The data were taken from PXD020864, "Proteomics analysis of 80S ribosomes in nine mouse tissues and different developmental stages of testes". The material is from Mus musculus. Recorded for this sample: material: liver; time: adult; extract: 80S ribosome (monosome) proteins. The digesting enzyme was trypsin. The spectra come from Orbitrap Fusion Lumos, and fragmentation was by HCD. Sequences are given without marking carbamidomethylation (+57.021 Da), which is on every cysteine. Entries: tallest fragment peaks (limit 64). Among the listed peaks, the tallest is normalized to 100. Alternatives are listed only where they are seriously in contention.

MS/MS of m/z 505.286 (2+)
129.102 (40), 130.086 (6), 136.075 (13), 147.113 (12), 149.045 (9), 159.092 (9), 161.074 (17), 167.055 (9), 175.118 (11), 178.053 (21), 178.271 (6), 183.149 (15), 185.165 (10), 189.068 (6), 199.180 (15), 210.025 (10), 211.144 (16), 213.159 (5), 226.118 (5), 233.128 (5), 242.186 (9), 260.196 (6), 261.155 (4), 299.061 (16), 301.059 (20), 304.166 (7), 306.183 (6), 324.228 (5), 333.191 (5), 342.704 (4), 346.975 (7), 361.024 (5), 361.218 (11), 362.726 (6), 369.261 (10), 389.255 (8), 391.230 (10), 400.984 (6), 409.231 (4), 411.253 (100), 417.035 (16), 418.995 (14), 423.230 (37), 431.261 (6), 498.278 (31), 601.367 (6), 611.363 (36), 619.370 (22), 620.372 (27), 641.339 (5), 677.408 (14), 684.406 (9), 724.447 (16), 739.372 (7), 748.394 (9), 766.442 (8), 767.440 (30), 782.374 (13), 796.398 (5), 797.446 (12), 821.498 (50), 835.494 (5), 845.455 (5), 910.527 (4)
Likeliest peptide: GMPLLHSVR
Assignment confidence: 99%
Calculated mass: 1008.5539 Da | Matched intensity: 34% | Source protein: Long-chain fatty acid transport protein 5 (Slc27a5, Q4LDG0) | Protein positions: 209-217 | Taxon: Mus musculus | Precursor neutral mass: 1008.557 Da
Assigned peaks: {"a2+": 161.074, "y1+": 175.118, "b2+": 189.068, "y5++": 306.183, "internal PLL": 324.228, "y3+": 361.218, "y6++": 362.726, "y7++": 411.253, "y4+": 498.278, "y5+": 611.363, "y6+": 724.447, "y7+": 821.498}